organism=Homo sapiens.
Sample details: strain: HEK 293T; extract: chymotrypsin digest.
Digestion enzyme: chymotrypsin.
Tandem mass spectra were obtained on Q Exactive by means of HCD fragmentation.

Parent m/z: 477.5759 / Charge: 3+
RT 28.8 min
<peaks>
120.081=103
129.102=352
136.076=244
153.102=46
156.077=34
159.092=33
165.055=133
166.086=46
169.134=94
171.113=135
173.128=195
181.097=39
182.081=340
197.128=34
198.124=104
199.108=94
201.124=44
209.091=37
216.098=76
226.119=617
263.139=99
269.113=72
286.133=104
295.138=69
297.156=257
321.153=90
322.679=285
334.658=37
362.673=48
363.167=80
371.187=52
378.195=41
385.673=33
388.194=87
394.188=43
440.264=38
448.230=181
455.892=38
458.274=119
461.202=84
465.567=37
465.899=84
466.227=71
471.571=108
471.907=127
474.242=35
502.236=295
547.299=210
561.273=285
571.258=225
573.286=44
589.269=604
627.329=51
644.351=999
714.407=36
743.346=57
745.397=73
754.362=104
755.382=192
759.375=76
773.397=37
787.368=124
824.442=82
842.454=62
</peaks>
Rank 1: RSSGNSPTPVSRW - 0.99
Chemical formula: C60H95N21O20
Precursor mass error: -0.2 ppm
Intensity explained: 54%
Bond coverage: 7 of 12
Protein: BAG family molecular chaperone regulator 4 (BAG4, O95429)
Residues: 174-186
Species: Homo sapiens
Assigned peaks:
<peaks>
120.081=103 ?
129.102=352 ?
136.076=244 ?
153.102=46 ?
156.077=34 ?
159.092=33 imm. W
165.055=133 ?
166.086=46 ?
169.134=94 internal PV-CO
171.113=135 internal PT-CO
173.128=195 ?
181.097=39 internal PT-H2O
182.081=340 ?
197.128=34 internal PV
198.124=104 ?
199.108=94 internal PT
201.124=44 ?
209.091=37 ?
216.098=76 ?
226.119=617 ?
263.139=99 ?
269.113=72 ?
286.133=104 b6-H2O++
295.138=69 b6++
297.156=257 ?
321.153=90 ?
322.679=285 y5++
334.658=37 b7-H2O++
362.673=48 ?
363.167=80 ?
371.187=52 ?
378.195=41 ?
385.673=33 b8-NH3++
388.194=87 b4
394.188=43 b8++
440.264=38 internal PVSR
448.230=181 y3
455.892=38 ?
458.274=119 ?
461.202=84 ?
465.567=37 ?
465.899=84 ?
466.227=71 ?
471.571=108 parent-H2O+++
471.907=127 parent-H2O+++ iso1
474.242=35 a5
502.236=295 b5
547.299=210 y4
561.273=285 a6
571.258=225 b6-H2O
573.286=44 ?
589.269=604 b6
627.329=51 y5-NH3
644.351=999 y5
714.407=36 ?
743.346=57 ?
745.397=73 y6
754.362=104 ?
755.382=192 ?
759.375=76 a8
773.397=37 ?
787.368=124 b8
824.442=82 y7-H2O
842.454=62 y7
</peaks>